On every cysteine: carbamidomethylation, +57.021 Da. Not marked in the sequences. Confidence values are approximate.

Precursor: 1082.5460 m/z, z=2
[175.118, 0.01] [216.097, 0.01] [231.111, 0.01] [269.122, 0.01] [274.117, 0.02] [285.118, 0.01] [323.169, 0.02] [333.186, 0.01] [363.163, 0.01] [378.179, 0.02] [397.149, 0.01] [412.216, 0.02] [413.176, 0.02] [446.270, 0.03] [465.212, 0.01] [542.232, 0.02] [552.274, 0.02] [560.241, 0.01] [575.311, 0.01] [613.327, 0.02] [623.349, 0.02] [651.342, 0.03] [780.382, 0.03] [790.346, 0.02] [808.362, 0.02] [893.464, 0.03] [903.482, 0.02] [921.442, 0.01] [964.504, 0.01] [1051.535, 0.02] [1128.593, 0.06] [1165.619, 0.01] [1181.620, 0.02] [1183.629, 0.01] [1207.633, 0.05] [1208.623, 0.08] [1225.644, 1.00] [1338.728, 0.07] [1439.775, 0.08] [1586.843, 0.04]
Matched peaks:
y_1 +R 175.118
y_3 +AS 333.186
y_4 +I 446.270
y_5 +E 575.311
y_8 +TQV 903.482
y_10 +PQ 1128.593
y_11 +P 1225.644
y_11^2 613.327
y_12 +I 1338.728
y_13 +T 1439.775
y_14 +F 1586.843
b_3 +GAS 216.097
y_11-H2O 1207.633
y_11-NH3 1208.623
b_4-H2O 269.122
b_6-H2O 413.176
b_7-H2O 560.241
b_9-H2O 808.362
b_10-H2O 921.442
int(PPQ) 323.169
int(AGSF) 363.163
int(PPQTQ) 552.274
int(PPQTQV) 651.342
Ranked matches:
1. GASAGSFFTIPPQTQVEIASR 0.99
PTMs: none
Precursor error: -8.6 ppm
Protein: C4-type zinc ribbon domain-containing protein (Fjoh_0234, A5FNF0)
Taxon: Flavobacterium johnsoniae
Stretches of unproven order: G1-S3, A4-F7, P12-Q13, T14-V16, A19-S20

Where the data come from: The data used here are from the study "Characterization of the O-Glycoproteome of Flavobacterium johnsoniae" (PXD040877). This one is from Flavobacterium johnsoniae UW101. Sample conditions: strain: UW101; material: soluble fraction; extract: SDS-PAGE gel bands, trypsin digest. Proteolysis was carried out with trypsin. Measured on Orbitrap Fusion Lumos.